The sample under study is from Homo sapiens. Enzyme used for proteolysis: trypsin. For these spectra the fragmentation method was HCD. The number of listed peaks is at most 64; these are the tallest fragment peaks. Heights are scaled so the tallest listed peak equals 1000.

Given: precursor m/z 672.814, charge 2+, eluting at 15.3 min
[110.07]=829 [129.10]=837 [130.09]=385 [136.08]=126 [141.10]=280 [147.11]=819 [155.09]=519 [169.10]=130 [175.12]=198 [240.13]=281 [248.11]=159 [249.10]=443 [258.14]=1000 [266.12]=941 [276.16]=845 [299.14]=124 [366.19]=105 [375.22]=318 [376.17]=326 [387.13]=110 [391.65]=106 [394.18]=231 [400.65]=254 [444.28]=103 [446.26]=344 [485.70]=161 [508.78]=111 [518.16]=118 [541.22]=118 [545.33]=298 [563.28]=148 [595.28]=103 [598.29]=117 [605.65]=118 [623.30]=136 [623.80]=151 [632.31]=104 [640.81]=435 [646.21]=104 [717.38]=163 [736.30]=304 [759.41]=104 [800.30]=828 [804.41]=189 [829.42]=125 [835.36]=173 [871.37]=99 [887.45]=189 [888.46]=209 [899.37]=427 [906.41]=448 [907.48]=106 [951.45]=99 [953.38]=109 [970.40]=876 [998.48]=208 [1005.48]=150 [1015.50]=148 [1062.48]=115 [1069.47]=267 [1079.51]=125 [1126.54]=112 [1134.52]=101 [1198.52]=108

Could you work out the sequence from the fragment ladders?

Neutral precursor mass: 1343.613 Da, from m/z 672.814 at charge 2+.

For the y series, read from the C-terminus and start from water plus a proton (19.018):
y1 147.11: +128.09 = K
y2 276.16: +129.05 = E
y3 375.22: +99.06 = V
y4 446.26: +71.04 = A
y5 545.33: +99.07 = V
y7 717.38: +172.05 = a gap that fits D + G (order open)
y8 804.41: +87.03 = S
y9 951.45: +147.04 = M(+15.99)
y10 1079.51: +128.06 = Q
Whole peptide (MH+) minus the last y ion: 265.11 = a gap that fits H + Q (order open)

b ions, from the N-terminus, starting at a proton (1.007):
b2 266.12: +265.11 = a gap that fits H + Q (order open)
b3 394.18: +128.06 = Q
b4 541.22: +147.04 = M(+15.99)
b? 800.30: +259.08 = a gap that fits C(+57.02) + V, or M + Q (order open)
b? 899.37: +99.07 = V
b? 970.40: +71.03 = A
b? 1069.47: +99.07 = V
b? 1198.52: +129.05 = E
(MH+ - H2O) less the final b ion: 128.09 = K

These steps get as far as [265.11 Da]QM[Oxidation]S[172.05 Da]VAVEK, leaving the gaps open.

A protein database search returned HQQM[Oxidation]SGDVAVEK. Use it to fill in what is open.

The gap of 265.11 is HQ, calculated 265.117.
The gap of 172.05 is GD, calculated 172.048.
Total: 1343.614 Da calculated, 1343.613 Da from the precursor.

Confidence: confident, 99%
Matched peaks: 110.07 (H immonium), 129.10 (y1-H2O), 130.09 (y1-NH3), 147.11 (y1), 248.11 (b2-H2O), 249.10 (b2-NH3), 258.14 (y2-H2O), 266.12 (b2), 276.16 (y2), 366.19 (a3), 375.22 (y3), 376.17 (b3-H2O), 391.65 (b7-H2O²⁺), 394.18 (b3), 400.65 (b7²⁺), 446.26 (y4), 485.70 (b9²⁺), 541.22 (b4), 545.33 (y5), 595.28 (y11-H2O²⁺), 640.81 (p-CH4SO²⁺), 717.38 (y7), 736.30 (b7-CH4SO), 800.30 (b7), 804.41 (y8), 835.36 (b8-CH4SO), 871.37 (a8), 887.45 (y9-CH4SO), 888.46 (y9-CH4SO isotope), 899.37 (b8), 906.41 (b9-CH4SO), 951.45 (y9), 953.38 (b9-NH3), 970.40 (b9), 1005.48 (b10-CH4SO), 1015.50 (y10-CH4SO), 1062.48 (y10-NH3), 1069.47 (b10), 1079.51 (y10), 1134.52 (b11-CH4SO), 1198.52 (b11)